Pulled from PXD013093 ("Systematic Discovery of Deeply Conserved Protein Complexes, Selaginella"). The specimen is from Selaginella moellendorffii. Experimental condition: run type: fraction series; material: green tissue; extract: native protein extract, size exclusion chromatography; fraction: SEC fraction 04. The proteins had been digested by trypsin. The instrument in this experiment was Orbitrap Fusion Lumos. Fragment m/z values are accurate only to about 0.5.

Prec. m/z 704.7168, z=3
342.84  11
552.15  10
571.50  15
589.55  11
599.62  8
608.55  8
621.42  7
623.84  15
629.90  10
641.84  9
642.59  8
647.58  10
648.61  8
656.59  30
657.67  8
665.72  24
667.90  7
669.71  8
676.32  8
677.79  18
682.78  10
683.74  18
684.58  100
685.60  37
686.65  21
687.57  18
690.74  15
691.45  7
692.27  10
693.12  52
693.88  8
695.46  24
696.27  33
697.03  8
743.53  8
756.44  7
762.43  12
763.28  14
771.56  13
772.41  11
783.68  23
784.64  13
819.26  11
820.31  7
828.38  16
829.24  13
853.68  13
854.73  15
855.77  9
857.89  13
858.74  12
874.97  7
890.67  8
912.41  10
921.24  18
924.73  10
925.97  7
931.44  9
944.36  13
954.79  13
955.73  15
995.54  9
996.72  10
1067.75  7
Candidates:
  GDVGELKPTLM(ox)TAVPAILDR - 99%
Modifications: oxidation on M11; Precursor error: -0.5 ppm; Intensity explained: 40%; Bonds covered: 9 of 19; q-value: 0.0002; Observed mass: 2111.129 Da; Order not shown by the fragments: G1-V3, G4-E5, K7-T9, P15-R20
Interpreted peaks:
342.84  11 "y6++"
552.15  10 "y10++"
571.50  15 "b6"
589.55  11 "?"
599.62  8 "y11-H2O++"
608.55  8 "y11++"
621.42  7 "?"
623.84  15 "?"
629.90  10 "b12++"
641.84  9 "?"
642.59  8 "?"
647.58  10 "?"
648.61  8 "?"
656.59  30 "b13-H2O++"
657.67  8 "?"
665.72  24 "b13++"
667.90  7 "?"
669.71  8 "?"
676.32  8 "?"
677.79  18 "?"
682.78  10 "?"
683.74  18 "?"
684.58  100 "y6"
685.60  37 "y6 isotope"
686.65  21 "?"
687.57  18 "?"
690.74  15 "?"
691.45  7 "?"
692.27  10 "?"
693.12  52 "?"
693.88  8 "?"
695.46  24 "?"
696.27  33 "?"
697.03  8 "?"
743.53  8 "?"
756.44  7 "?"
762.43  12 "?"
763.28  14 "?"
771.56  13 "y14++"
772.41  11 "?"
783.68  23 "y7"
784.64  13 "y7 isotope"
819.26  11 "?"
820.31  7 "?"
828.38  16 "y15++"
829.24  13 "?"
853.68  13 "?"
854.73  15 "y8"
855.77  9 "?"
857.89  13 "?"
858.74  12 "?"
874.97  7 "?"
890.67  8 "?"
912.41  10 "b18++ or y17-H2O++"
921.24  18 "y17++"
924.73  10 "?"
925.97  7 "?"
931.44  9 "?"
944.36  13 "?"
954.79  13 "?"
955.73  15 "y9"
995.54  9 "?"
996.72  10 "?"
1067.75  7 "?"